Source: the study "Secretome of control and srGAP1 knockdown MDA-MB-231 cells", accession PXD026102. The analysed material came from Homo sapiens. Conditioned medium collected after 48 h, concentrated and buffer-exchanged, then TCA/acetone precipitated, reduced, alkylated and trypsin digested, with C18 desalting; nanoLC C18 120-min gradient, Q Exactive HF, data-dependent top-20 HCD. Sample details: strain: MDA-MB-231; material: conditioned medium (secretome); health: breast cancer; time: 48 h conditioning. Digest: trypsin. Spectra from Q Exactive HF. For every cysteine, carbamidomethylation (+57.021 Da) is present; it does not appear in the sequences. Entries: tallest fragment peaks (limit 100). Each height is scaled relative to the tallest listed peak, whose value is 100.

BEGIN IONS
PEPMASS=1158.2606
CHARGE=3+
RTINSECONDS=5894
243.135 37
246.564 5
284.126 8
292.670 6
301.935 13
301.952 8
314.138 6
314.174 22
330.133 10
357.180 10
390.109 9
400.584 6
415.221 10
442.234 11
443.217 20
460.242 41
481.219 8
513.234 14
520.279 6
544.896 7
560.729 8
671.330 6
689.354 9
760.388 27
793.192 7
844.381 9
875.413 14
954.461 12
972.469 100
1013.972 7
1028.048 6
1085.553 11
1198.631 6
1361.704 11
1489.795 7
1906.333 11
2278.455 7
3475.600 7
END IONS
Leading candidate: IEAELQDICNDVLELLDKYLIPN(+0.98)ATQPESK (highly likely)
Mods: deamidation on N23
Formula: C152H246N36O54S
Monoisotopic mass: 3471.7331 Da
Precursor mass error: +7.7 ppm
Explained intensity: 77%
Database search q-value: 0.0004
Source protein: 14-3-3 protein beta/alpha (YWHAB, P31946)
Protein positions: 88-117
Protein's organism: Homo sapiens
Observed mass: 3471.760 Da
Fragment ions: 243.135 is b2; 284.126 is int(PN(+0.98)A); 314.138 is int(PES); 314.174 is b3; 330.133 is int(EAE); 357.180 is int(LQD); 390.109 is int(CND); 415.221 is a4; 442.234 is y4-18; 443.217 is b4; 460.242 is y4; 513.234 is int(PN(+0.98)ATQ); 520.279 is int(LDKY); 689.354 is y6; 760.388 is y7; 875.413 is y8; 954.461 is y9-18; 972.469 is y9; 1085.553 is y10; 1198.631 is y11; 1361.704 is y12; 1489.795 is y13